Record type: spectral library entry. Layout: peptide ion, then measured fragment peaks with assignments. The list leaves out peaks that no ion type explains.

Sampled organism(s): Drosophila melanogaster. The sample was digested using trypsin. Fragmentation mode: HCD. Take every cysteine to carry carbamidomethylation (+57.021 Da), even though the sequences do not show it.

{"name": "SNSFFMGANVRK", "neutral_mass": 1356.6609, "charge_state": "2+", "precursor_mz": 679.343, "peaks": [[922.498,100,"y8"],[644.387,86,"y6"],[775.428,84,"y7"],[202.083,51,"b2"],[289.116,38,"b3"],[271.105,37,"b3-H2O"],[120.082,30,"immonium F"],[1069.566,29,"y9"],[1156.600,25,"y10"],[129.103,18,"y1-H2O"],[418.175,17,"b4-H2O"],[516.330,11,"y4"],[147.114,11,"y1"],[207.114,11,"internal-SF-CO"],[235.109,9,"internal-SF"],[587.366,8,"y5"],[186.125,8,"internal-NV-CO"],[185.057,8,"b2-NH3"],[130.087,7,"y1-NH3"],[905.472,7,"y8-NH3"],[419.158,7,"b4-NH3"],[436.185,7,"b4"],[408.189,6,"a4"],[261.121,6,"a3"],[535.287,6,"y9++"],[303.215,6,"y2"],[382.177,6,"internal-SFF"],[272.089,6,"b3-NH3"],[758.403,5,"y7-NH3"],[214.120,5,"internal-NV"],[461.752,5,"y8++"],[267.151,4,"internal-FF-CO"],[583.252,4,"b5"],[565.245,4,"b5-H2O"],[1052.544,4,"y9-NH3"],[627.359,4,"y6-NH3"],[129.066,3,"internal-GA"],[349.153,3,"internal-NSF"],[578.802,3,"y10++"],[1211.570,3,"b11"],[174.089,3,"a2"],[295.145,3,"internal-FF"],[670.833,3,"prec-NH3++"],[101.072,3,"internal-GA-CO"],[364.166,3,"internal-SFF-H2O"]]}
Certainty: high

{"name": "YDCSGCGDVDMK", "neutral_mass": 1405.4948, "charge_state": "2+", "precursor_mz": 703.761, "peaks": [[136.076,100,"immonium Y"],[881.353,56,"y8"],[133.044,48,"immonium C(cam)"],[147.113,41,"y1"],[129.103,40,"y1-H2O"],[968.381,40,"y9"],[278.154,34,"y2"],[1128.410,24,"y10"],[279.099,23,"b2"],[492.249,21,"y4"],[664.301,20,"y6"],[439.130,19,"b3"],[393.182,19,"y3"],[251.104,19,"a2"],[824.334,17,"y7"],[130.087,16,"y1-NH3"]]}
Certainty: high

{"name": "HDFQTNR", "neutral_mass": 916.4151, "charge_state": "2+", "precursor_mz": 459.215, "peaks": [[110.072,100,"immonium H"],[780.367,49,"y6"],[665.339,40,"y5"],[253.094,34,"b2"],[175.120,20,"y1"],[120.081,9,"immonium F"],[101.072,7,"immonium Q"],[518.272,6,"y4"],[390.212,5,"y3"],[112.088,5,"immonium R-NH3"],[382.152,4,"b3-H2O"],[158.093,4,"y1-NH3"],[272.136,4,"y2-NH3"],[528.225,3,"b4"],[373.184,3,"y3-NH3"],[235.084,2,"b2-H2O"]]}
Certainty: high

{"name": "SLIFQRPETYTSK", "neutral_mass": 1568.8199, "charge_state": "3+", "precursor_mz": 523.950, "peaks": [[173.129,100,"a2"],[120.081,44,"immonium F"],[201.124,35,"b2"],[628.820,30,"y10++"],[685.362,29,"y11++"],[136.076,29,"immonium Y"],[129.103,26,"y1-H2O"],[234.146,19,"y2"],[147.113,17,"y1"],[130.087,15,"y1-NH3"],[432.236,9,"internal-FQR"],[555.287,8,"y9++"],[335.194,6,"y3"],[300.156,5,"y5++"],[216.133,5,"y2-H2O"],[825.401,4,"y7"],[545.321,4,"internal-IFQR"],[1109.564,4,"y9"],[101.072,3,"immonium Q"],[1092.533,3,"y9-NH3"]]}
Certainty: high